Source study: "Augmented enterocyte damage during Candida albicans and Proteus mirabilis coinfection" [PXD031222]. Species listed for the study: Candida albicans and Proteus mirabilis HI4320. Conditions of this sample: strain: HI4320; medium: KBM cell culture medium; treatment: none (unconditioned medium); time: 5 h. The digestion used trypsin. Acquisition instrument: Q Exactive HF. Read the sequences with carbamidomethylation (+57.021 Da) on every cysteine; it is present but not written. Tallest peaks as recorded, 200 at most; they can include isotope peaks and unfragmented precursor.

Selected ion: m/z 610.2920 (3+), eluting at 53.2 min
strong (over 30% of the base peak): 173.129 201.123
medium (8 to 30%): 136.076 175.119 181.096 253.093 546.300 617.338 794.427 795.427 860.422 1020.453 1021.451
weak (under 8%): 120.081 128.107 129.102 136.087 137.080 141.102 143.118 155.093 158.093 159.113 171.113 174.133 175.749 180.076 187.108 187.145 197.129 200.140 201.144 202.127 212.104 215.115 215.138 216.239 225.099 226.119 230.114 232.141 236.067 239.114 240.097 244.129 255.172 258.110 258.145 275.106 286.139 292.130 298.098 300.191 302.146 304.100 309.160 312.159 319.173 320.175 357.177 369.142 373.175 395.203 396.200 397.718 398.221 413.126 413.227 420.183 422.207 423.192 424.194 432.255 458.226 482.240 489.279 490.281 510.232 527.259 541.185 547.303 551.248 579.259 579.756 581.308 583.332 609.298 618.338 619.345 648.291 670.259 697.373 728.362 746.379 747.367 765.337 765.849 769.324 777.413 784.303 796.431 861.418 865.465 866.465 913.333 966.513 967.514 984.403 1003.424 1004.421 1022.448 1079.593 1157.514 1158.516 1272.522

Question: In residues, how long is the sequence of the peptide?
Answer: The peptide has 18 residues.

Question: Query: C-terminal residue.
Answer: It is arginine (R).

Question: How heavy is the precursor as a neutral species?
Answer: Applying (m/z − 1.00728) × 3 yields 1827.854 Da.

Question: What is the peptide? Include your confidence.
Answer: SLVSGLDHCNEAGGLSGR, probability 99%

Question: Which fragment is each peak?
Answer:
175.119  y1
232.141  y2
319.173  y3
432.255  y4
489.279  y5
546.300  y6
617.338  y7
746.379  y8
860.422  y9
1020.453  y10
1157.514  y11
579.259  y11²⁺
765.337  y15²⁺
201.123  b2
300.191  b3
158.093  y1-NH3
215.115  y2-NH3
302.146  y3-NH3
728.362  y8-H2O
1003.424  y10-NH3
173.129  a2
143.118  int GL-CO
159.113  int VS-CO
171.113  int GL
187.108  int VS
225.099  int DH-CO
226.119  int VSG-H2O
240.097  int EAG-H2O
244.129  int VSG
253.093  int DH
258.110  int EAG
258.145  int SGL
286.139  int GLD
298.098  int HC
413.126  int DHC
541.185  int HCNE
174.133  a2 M+1
202.127  b2 M+1
320.175  y3 M+1
490.281  y5 M+1
547.303  y6 M+1
579.756  y11²⁺ M+1
618.338  y7 M+1
619.345  y7 M+2
861.418  y9 M+1
1004.421  y10-NH3 M+1
1021.451  y10 M+1
1022.448  y10 M+2
1158.516  y11 M+1